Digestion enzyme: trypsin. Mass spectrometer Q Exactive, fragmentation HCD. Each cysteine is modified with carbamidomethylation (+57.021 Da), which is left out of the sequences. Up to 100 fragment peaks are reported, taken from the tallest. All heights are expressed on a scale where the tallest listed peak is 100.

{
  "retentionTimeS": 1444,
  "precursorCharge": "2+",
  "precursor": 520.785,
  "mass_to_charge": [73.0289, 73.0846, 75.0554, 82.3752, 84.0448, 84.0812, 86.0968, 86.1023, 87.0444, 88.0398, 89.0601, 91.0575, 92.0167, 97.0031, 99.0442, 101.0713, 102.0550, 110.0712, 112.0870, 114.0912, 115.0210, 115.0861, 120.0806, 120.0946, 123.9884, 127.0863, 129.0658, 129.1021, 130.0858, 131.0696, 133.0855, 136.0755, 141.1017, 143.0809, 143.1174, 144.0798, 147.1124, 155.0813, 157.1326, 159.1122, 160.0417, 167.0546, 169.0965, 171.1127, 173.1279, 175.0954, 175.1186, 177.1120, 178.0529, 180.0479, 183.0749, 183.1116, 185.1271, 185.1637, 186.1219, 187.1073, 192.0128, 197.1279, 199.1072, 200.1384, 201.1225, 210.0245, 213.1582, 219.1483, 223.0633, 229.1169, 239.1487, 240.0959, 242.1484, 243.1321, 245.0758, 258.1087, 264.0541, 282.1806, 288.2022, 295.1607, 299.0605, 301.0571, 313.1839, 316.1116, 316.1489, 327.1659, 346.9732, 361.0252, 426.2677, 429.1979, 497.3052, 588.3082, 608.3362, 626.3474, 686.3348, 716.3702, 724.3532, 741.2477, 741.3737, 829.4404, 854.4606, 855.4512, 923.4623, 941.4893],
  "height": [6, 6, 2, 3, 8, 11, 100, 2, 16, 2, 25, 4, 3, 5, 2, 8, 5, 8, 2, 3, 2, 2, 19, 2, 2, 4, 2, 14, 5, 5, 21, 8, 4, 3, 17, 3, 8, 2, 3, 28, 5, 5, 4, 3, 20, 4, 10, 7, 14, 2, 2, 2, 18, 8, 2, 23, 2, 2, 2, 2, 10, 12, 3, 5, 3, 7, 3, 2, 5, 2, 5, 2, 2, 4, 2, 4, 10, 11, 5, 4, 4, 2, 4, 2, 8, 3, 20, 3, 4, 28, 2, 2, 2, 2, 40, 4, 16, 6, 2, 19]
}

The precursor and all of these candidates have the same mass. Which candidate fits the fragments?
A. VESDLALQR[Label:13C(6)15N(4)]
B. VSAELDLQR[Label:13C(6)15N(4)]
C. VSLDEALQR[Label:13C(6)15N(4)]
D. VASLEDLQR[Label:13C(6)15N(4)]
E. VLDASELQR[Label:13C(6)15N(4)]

Answer: C

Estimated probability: 0.99
Annotated peaks: {"185.1271": "y(1)", "313.1839": "y(2)", "426.2677": "y(3)", "497.3052": "y(4)", "626.3474": "y(5)", "741.3737": "y(6)", "854.4606": "y(7)", "941.4893": "y(8)", "187.1073": "b(2)", "608.3362": "y(5)-18", "724.3532": "y(6)-17", "169.0965": "b(2)-18", "282.1806": "b(3)-18", "159.1122": "a(2)", "173.1279": "int. SL-28", "183.1116": "int. SL-18", "201.1225": "int. SL", "229.1169": "int. LD", "242.1484": "int. LQ", "245.0758": "int. DE", "316.1116": "int. DEA", "316.1489": "int. SLD", "429.1979": "int. LDEA", "84.0448": "imm E-18", "86.0968": "imm L/I", "88.0398": "imm D", "101.0713": "imm Q", "102.0550": "imm E"}